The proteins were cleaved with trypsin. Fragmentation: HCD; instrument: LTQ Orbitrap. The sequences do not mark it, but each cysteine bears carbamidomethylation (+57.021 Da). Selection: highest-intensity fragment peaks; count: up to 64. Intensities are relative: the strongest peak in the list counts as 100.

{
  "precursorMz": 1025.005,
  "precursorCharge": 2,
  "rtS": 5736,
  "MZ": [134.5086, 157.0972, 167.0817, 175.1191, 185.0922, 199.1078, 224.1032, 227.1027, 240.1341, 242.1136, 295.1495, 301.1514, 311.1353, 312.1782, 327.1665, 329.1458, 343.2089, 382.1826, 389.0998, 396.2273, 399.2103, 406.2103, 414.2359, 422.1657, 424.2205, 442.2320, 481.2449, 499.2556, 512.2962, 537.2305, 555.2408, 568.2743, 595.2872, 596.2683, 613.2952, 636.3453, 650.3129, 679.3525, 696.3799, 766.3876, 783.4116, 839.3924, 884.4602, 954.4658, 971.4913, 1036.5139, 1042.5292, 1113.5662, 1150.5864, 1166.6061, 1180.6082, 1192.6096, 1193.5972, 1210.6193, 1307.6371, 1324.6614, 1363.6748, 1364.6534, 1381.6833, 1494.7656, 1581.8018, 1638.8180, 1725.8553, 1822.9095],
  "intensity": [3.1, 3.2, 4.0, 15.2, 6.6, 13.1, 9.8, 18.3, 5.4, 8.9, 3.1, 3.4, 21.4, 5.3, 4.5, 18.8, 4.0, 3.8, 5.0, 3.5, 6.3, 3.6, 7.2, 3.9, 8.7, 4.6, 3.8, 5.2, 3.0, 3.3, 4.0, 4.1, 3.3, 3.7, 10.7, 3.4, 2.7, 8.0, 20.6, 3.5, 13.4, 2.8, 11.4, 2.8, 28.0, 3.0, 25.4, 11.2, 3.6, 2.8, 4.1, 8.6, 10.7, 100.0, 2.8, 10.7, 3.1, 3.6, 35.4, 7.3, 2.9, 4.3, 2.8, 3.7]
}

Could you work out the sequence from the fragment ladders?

Precursor (2+) at m/z 1025.005: neutral mass 2047.995 Da.

y series, C-terminal end first, starting from the mass of water plus a proton (19.018):
y1 175.1191: +156.1013 = R
y2 312.1782: +137.0591 = H
y3 399.2103: +87.0321 = S
y4 512.2962: +113.0859 = L/I
y6 696.3799: +184.0837 = tentatively P + S, order unknown
y7 783.4116: +87.0317 = S
y8 884.4602: +101.0486 = T
y9 971.4913: +87.0311 = S
y10 1042.5292: +71.0379 = A
y11 1113.5662: +71.0370 = A
y12 1210.6193: +97.0531 = P
y13 1324.6614: +114.0421 = N
y14 1381.6833: +57.0219 = G
y15 1494.7656: +113.0823 = L/I
y16 1581.8018: +87.0362 = S
y17 1638.8180: +57.0162 = G
y18 1725.8553: +87.0373 = S
y19 1822.9095: +97.0542 = P
MH+ minus the last y ion: 226.09 = tentatively E + P, order unknown

b series, read from the N-terminus, starting from a proton (1.007):
b2 227.1027: +226.0954 = tentatively E + P, order unknown
b? 555.2408: +328.1381 = a gap that this step does not resolve
b? 839.3924: +284.1516 = tentatively Q + R, order unknown

That gives [226.0954 Da]PSGSLGNPAASTS[184.0837 Da]LSHR; these steps do not settle the rest. L = Leu or Ile.

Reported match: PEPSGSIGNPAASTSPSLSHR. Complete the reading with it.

PE weighs 226.095, for the gap of 226.0954.
PS weighs 184.085, for the gap of 184.0837.
Calculated mass 2047.992 Da; observed 2047.995 Da.

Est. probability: 99%
Peak identities: int. PS-CO at 157.0972, int. PS-H2O at 167.0817, y1 at 175.1191, int. PS at 185.0922, a2 at 199.1078, int. PSG-H2O at 224.1032, b2 at 227.1027, int. PAA at 240.1341, int. PSG at 242.1136, y2-NH3 at 295.1495, y2 at 312.1782, int. PAAS at 327.1665, int. PSGS at 329.1458, y3-NH3 at 382.1826, y3 at 399.2103, int. PSGSI at 442.2320, int. PSGSIG at 499.2556, y4 at 512.2962, b6-H2O at 537.2305, b6 at 555.2408, b7-H2O at 650.3129, y6-NH3 at 679.3525, y6 at 696.3799, y7-NH3 at 766.3876, y7 at 783.4116, b9 at 839.3924, y8 at 884.4602, y9-NH3 at 954.4658, y9 at 971.4913, y10 at 1042.5292, y11 at 1113.5662, y12-H2O at 1192.6096, y12-NH3 at 1193.5972, y12 at 1210.6193, y13-NH3 at 1307.6371, y13 at 1324.6614, y14-H2O at 1363.6748, y14-NH3 at 1364.6534, y14 at 1381.6833, y15 at 1494.7656, y16 at 1581.8018, y17 at 1638.8180, y18 at 1725.8553, y19 at 1822.9095